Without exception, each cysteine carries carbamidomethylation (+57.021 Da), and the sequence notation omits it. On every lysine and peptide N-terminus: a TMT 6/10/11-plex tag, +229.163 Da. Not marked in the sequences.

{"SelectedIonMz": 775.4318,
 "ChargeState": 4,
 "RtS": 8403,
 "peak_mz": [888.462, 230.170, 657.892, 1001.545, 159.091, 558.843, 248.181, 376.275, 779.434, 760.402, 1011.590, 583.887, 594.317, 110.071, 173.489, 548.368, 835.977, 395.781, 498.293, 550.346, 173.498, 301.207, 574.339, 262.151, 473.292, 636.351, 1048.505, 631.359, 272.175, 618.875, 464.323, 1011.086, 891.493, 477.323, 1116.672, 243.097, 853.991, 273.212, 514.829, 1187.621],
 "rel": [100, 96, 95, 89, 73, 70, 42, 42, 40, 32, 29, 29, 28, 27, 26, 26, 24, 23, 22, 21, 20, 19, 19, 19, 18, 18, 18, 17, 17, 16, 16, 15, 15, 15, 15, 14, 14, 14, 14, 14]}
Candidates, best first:
#1 SGVTGEQIWLQINEPTPNDKGK	0.99
Formula: C129[13C]12H227N32[15N]3O42
Theoretical neutral mass: 3097.7016 Da
Mass error: -1.1 ppm
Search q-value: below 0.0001
Observed mass: 3097.698 Da
Order not shown by the fragments: S1-V3, L10-Q11, N13-E14, P15-T16, P17-D19, K20-G21
Interpreted peaks: 159.091 is imm W | 230.170 is tag ion | 376.275 is y1 | 395.781 is y3²⁺ | 473.292 is b3 | 558.843 is y6²⁺ | 574.339 is b4 | 631.359 is b5 | 657.892 is y8²⁺ | 760.402 is b6 | 779.434 is y10²⁺ | 835.977 is y11²⁺ | 888.462 is b7 | 891.493 is y12-NH3²⁺ | 1001.545 is b8 | 1116.672 is y6 | 1187.621 is b9

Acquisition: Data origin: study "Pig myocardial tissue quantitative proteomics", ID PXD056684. Sampled organism(s): Sus scrofa domesticus. Conditions of this sample: strain: Large White; material: myocardial tissue. Proteolysis was carried out with trypsin. Instrument: Orbitrap Fusion (fragmentation by HCD).